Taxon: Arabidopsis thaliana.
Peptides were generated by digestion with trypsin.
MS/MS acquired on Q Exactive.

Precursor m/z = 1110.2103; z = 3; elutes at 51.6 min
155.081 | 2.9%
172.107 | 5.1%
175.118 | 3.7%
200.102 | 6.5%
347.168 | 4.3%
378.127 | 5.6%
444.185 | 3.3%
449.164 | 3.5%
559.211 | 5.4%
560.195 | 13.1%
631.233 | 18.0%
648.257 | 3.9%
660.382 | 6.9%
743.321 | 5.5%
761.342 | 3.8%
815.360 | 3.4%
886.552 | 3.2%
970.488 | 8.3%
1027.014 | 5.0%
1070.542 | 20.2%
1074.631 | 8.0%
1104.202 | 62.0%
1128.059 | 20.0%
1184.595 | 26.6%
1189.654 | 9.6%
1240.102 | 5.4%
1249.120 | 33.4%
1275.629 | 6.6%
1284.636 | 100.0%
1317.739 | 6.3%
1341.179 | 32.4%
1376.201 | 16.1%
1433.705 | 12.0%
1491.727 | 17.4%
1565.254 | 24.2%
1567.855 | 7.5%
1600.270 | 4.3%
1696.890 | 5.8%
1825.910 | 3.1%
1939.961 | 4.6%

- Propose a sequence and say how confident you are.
  QAFDDAIAELDSLNEESYKDSTLIMQLLR, 0.99

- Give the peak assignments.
  1284.636 y22^2
1104.202 precursor-18^3
1249.120 y21^2
1341.179 y23^2
1184.595 y20^2
1565.254 y27^2
1070.542 y18^2
1128.059 y19^2
631.233 b6-17
1491.727 y26^2
560.195 b5-17
1189.654 y10
970.488 y16^2
1074.631 y9
1567.855 y13
660.382 y5
1275.629 y22-18^2
200.102 b2
1317.739 y11
1696.890 y14
378.127 int(FDD)
743.321 b7-18
559.211 b5-18
1240.102 y21-18^2
172.107 a2
1027.014 y17^2
1939.961 y16
347.168 b3
648.257 b6
761.342 b7
175.118 y1
449.164 int(AFDD)
815.360 b8-17
444.185 b4-18
886.552 y7
1825.910 y15

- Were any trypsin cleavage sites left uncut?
  1 skipped, after K19.